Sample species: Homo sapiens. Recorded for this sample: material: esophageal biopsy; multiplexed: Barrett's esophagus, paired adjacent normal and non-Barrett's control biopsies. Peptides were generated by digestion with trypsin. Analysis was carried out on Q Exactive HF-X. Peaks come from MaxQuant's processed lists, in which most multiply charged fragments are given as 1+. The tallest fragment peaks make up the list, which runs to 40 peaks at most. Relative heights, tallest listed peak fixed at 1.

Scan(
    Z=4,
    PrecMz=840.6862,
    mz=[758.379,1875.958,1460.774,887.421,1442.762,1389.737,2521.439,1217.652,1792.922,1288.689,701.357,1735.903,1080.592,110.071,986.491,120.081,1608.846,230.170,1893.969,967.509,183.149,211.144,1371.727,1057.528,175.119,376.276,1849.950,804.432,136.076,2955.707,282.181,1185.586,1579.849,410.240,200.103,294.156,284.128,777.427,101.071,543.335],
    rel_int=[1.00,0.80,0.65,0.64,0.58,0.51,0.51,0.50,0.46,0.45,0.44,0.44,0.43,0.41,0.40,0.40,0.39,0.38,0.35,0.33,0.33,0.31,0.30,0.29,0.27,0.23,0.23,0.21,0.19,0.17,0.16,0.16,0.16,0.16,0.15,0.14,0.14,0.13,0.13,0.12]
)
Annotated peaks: 101.07 is immonium Q, 110.07 is immonium H, 120.08 is immonium F, 136.08 is immonium Y, 175.12 is y1, 183.15 is int PL-CO, 200.10 is int AQ, 211.14 is int PL, 230.17 is tag ion, 282.18 is int PLA, 410.24 is int PLAQ, 543.34 is b3, 701.36 is y6, 758.38 is y7, 887.42 is y8, 967.51 is b6, 986.49 is y9, 1057.53 is y10, 1080.59 is b7, 1185.59 is y11, 1217.65 is b8, 1288.69 is b9, 1371.73 is b10-H2O, 1389.74 is b10, 1442.76 is b11-H2O, 1460.77 is b11, 1735.90 is b13, 1792.92 is b14, 1875.96 is b15-H2O, 1893.97 is b15
Best candidate: (+229.16)-DVVFNYLHATAFQGTPLAQAVEGPSENVR [99%]
Modifications: a TMT 6/10/11-plex tag on the N-terminus
Error: +0.2 ppm
Explained intensity: 84%
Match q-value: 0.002
Organism: Homo sapiens
Residues whose order the peaks leave open: D1-V3, F4-Y6, F12-Q13, P16-A18, P24-V28